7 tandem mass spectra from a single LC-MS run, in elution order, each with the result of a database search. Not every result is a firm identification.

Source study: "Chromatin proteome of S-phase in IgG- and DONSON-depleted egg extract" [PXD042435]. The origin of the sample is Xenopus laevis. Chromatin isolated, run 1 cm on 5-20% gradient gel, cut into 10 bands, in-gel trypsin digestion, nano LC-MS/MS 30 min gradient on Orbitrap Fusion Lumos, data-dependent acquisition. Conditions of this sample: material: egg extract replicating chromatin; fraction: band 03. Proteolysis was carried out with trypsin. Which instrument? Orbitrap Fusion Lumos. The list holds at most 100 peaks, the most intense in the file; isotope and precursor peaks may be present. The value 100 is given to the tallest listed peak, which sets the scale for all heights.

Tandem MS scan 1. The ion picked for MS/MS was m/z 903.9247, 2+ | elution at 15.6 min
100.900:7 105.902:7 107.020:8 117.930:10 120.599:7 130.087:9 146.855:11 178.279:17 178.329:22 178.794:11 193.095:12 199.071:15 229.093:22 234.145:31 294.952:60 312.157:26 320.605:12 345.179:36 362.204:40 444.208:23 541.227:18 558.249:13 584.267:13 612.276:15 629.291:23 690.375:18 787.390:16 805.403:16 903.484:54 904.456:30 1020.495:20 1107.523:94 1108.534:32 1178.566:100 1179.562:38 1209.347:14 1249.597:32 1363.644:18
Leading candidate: DTLNNAASNTDTNIQSK, probability 0.99
Chemical formula: C71H119N23O32
Precursor error: -2.4 ppm
Share of listed intensity explained: 67%
Protein's organism: Xenopus laevis
Observed mass: 1805.835 Da
Stretches of unproven order: D1-N4, N9-T10, T12-I14, S16-K17
Peaks accounted for: 234.145 is y2; 362.204 is y3; 690.375 is y6; 805.403 is y7; 1020.495 is y9; 1107.523 is y10; 1178.566 is y11; 1249.597 is y12; 1363.644 is y13; 444.208 is b4; 558.249 is b5; 629.291 is b6; 130.087 is y1-NH3; 345.179 is y3-NH3; 787.390 is y7-H2O; 199.071 is b2-H2O; 312.157 is b3-H2O; 541.227 is b5-NH3; 229.093 is NN internal; 1108.534 is y10 M+1; 1179.562 is y11 M+1

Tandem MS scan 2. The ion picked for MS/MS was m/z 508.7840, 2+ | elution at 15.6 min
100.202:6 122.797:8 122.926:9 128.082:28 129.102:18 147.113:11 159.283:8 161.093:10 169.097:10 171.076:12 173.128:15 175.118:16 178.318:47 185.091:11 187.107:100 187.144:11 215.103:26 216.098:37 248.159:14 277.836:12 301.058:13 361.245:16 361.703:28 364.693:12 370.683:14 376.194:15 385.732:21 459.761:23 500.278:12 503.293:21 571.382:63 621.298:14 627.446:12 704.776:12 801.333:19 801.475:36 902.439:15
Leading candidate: TNTEPILTK, probability 0.99
Chemical formula: C44H77N11O16
Precursor error: -1.5 ppm
Share of listed intensity explained: 26%
Observed mass: 1015.553 Da
Stretches of unproven order: T1-N2, T3-E4, P5-I6
Peaks accounted for: 147.113 is y1; 248.159 is y2; 361.245 is y3; 571.382 is y5; 801.475 is y7; 216.098 is b2; 129.102 is y1-H2O

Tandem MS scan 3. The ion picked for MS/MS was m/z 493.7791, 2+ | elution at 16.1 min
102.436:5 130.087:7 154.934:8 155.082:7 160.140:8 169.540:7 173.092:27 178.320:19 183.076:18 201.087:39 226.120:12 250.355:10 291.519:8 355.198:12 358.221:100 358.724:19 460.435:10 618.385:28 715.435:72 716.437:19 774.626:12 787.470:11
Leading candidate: EAAPGSIITK, probability 0.90
Chemical formula: C43H75N11O15
Precursor error: -0.8 ppm
Share of listed intensity explained: 79%
Observed mass: 985.544 Da
Stretches of unproven order: E1-A2, G5-K10
Peaks accounted for: 618.385 is y6; 715.435 is y7; 358.221 is y7++; 201.087 is b2; 130.087 is y1-NH3; 183.076 is b2-H2O; 173.092 is a2; 155.082 is PG internal; 226.120 is APG internal; 355.198 is PGSI internal; 358.724 is y7++ M+1; 716.437 is y7 M+1

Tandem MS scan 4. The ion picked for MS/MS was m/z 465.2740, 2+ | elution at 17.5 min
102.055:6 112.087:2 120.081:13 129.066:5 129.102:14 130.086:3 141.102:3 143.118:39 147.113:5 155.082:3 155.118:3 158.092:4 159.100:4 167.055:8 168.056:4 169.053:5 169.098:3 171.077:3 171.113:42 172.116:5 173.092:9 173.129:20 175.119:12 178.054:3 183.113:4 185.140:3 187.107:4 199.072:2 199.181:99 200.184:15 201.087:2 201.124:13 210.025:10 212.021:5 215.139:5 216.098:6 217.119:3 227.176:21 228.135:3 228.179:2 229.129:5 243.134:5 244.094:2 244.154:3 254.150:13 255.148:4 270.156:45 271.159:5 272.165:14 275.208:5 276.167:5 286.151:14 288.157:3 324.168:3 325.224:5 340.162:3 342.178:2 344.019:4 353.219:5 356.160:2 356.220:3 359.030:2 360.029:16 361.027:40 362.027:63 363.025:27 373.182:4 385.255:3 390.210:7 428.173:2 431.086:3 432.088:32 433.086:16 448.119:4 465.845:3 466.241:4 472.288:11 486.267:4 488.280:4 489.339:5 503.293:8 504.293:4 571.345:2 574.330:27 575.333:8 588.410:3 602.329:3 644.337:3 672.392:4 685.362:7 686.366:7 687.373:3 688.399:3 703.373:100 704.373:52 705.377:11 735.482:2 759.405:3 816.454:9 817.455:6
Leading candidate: LIEALNTR, probability 0.99
Chemical formula: C40H72N12O13
Precursor error: -0.8 ppm
Share of listed intensity explained: 39%
Observed mass: 928.533 Da
Stretches of unproven order: none
Peaks accounted for: 175.119 is y1; 276.167 is y2; 390.210 is y3; 503.293 is y4; 574.330 is y5; 703.373 is y6; 816.454 is y7; 227.176 is b2; 356.220 is b3; 158.092 is y1-NH3; 373.182 is y3-NH3; 486.267 is y4-NH3; 685.362 is y6-H2O; 199.181 is a2; 102.055 is imm. E; 112.087 is imm. R-NH3; 200.184 is a2 M+1; 228.179 is b2 M+1; 504.293 is y4 M+1; 575.333 is y5 M+1; 704.373 is y6 M+1; 705.377 is y6 M+2; 817.455 is y7 M+1

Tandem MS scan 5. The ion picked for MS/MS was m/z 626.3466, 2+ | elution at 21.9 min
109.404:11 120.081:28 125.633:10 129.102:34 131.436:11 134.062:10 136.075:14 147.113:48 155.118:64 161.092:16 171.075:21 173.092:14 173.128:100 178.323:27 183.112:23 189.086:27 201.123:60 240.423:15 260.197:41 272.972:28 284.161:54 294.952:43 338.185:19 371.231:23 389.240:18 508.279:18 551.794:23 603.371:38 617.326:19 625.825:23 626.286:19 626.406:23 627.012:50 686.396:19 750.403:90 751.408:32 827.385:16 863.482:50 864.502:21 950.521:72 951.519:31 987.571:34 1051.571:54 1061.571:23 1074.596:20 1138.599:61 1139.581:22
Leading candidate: LSTSLM[Oxidation]TIELK, probability 0.99
Chemical formula: C54H98N12O19S
Precursor error: -0.4 ppm
Share of listed intensity explained: 62%
Observed mass: 1250.679 Da
Stretches of unproven order: T7-I8
Peaks accounted for: 147.113 is y1; 260.197 is y2; 389.240 is y3; 603.371 is y5; 750.403 is y6; 863.482 is y7; 950.521 is y8; 1051.571 is y9; 1138.599 is y10; 201.123 is b2; 129.102 is y1-H2O; 371.231 is y3-H2O; 987.571 is y9-CH4SO; 1074.596 is y10-CH4SO; 183.112 is b2-H2O; 284.161 is b3-H2O; 173.128 is a2; 161.092 is ST-CO internal; 171.075 is ST-H2O internal; 189.086 is ST internal; 751.408 is y6 M+1; 951.519 is y8 M+1

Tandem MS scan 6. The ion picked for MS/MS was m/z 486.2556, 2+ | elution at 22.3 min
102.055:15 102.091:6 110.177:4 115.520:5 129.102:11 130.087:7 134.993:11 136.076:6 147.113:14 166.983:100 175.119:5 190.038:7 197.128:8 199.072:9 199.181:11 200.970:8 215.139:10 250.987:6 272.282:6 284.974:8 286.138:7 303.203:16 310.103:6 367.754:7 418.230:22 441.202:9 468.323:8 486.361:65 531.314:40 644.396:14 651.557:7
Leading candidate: [Gln->pyro-Glu]-QSEILDGVK, probability 0.99
Chemical formula: C42H70N10O16
Precursor error: -0.5 ppm
Share of listed intensity explained: 37%
Protein's organism: Xenopus laevis
Observed mass: 970.497 Da
Stretches of unproven order: Q1-S2, G7-V8
Peaks accounted for: 147.113 is y1; 303.203 is y3; 418.230 is y4; 531.314 is y5; 644.396 is y6; 199.072 is b2; 441.202 is b4; 129.102 is y1-H2O; 130.087 is y1-NH3; 310.103 is b3-H2O; 286.138 is LDG internal; 102.055 is imm. E

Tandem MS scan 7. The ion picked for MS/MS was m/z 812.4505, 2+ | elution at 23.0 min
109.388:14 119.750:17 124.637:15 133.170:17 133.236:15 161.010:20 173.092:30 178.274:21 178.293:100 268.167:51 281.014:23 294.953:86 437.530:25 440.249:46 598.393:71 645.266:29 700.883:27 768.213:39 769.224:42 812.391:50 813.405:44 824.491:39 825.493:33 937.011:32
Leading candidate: ATLTALDNPEPLQIK, probability 0.60
Observed mass: 1622.886 Da
Peaks accounted for: 598.393 is y5; 824.491 is y7; 173.092 is b2; 268.167 is b3-H2O; 440.249 is b5-H2O; 825.493 is y7 M+1